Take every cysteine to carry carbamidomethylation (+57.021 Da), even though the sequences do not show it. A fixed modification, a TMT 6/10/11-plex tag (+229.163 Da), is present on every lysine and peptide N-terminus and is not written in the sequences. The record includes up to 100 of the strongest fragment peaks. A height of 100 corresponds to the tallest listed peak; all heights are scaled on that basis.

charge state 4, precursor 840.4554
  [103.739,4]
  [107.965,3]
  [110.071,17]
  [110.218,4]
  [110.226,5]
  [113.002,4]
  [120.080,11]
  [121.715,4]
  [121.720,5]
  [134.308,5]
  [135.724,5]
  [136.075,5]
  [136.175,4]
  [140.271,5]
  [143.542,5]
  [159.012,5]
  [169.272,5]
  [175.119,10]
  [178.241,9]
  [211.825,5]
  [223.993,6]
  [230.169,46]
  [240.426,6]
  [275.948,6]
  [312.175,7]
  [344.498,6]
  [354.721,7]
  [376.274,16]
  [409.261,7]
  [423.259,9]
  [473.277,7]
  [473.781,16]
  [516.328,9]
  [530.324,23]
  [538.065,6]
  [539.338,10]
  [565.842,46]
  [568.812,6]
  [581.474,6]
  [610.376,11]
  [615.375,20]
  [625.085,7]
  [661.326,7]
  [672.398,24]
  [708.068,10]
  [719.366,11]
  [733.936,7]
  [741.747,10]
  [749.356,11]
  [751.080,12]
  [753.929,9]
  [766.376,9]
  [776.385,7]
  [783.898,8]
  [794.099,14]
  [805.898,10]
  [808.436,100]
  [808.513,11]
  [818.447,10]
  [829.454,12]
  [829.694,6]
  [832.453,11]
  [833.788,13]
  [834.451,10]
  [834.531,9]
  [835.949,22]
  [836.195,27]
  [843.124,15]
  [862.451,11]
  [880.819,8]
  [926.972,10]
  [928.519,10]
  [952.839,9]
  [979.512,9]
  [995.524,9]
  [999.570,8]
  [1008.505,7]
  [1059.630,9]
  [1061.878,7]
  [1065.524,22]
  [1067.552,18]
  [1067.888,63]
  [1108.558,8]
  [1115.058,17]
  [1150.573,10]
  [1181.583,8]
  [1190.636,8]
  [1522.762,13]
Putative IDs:
* EKETLAVNYEKEEEFLTNELSR (99%)
PTMs: only the fixed ones; Theoretical neutral mass: 3357.7913 Da; Precursor mass error: +0.4 ppm; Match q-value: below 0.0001; Protein match: Coiled-coil domain containing 6 (CCDC6, A0ABI7XRV0); Residues: 128-149; Species: Felis catus; Measured neutral mass: 3357.792 Da; Stretches of unproven order: E1-E3, K11-E12, T17-E19, L20-S21
Peak identities:
175.119 → y1
719.366 → y6
832.453 → y7
979.512 → y8
1108.558 → y9
862.451 → y12(2+)
926.972 → y13(2+)
1008.505 → y14(2+)
1065.524 → y15(2+)
1115.058 → y16(2+)
1150.573 → y17(2+)
423.259 → b3(2+)
473.781 → b4(2+)
1059.630 → b5
530.324 → b5(2+)
565.842 → b6(2+)
615.375 → b7(2+)
672.398 → b8(2+)
753.929 → b9(2+)
818.447 → b10(2+)
708.068 → b12(3+)
751.080 → b13(3+)
1190.636 → b14(2+)
794.099 → b14(3+)
843.124 → b15(3+)
880.819 → b16(3+)
995.524 → b19(3+)
835.949 → parent-H2O(4+)
836.195 → parent-NH3(4+)
120.080 → imm F
136.075 → imm Y
230.169 → tag ion

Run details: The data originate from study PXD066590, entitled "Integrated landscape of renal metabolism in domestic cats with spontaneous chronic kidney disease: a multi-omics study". This one is from Felis catus. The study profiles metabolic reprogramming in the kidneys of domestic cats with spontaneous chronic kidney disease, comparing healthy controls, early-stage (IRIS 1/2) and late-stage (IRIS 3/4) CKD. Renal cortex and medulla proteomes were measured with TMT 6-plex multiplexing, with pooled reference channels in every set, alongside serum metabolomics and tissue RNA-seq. Recorded for this sample: material: kidney medulla. Digestion: trypsin. Instrument for these spectra: Orbitrap Fusion Lumos.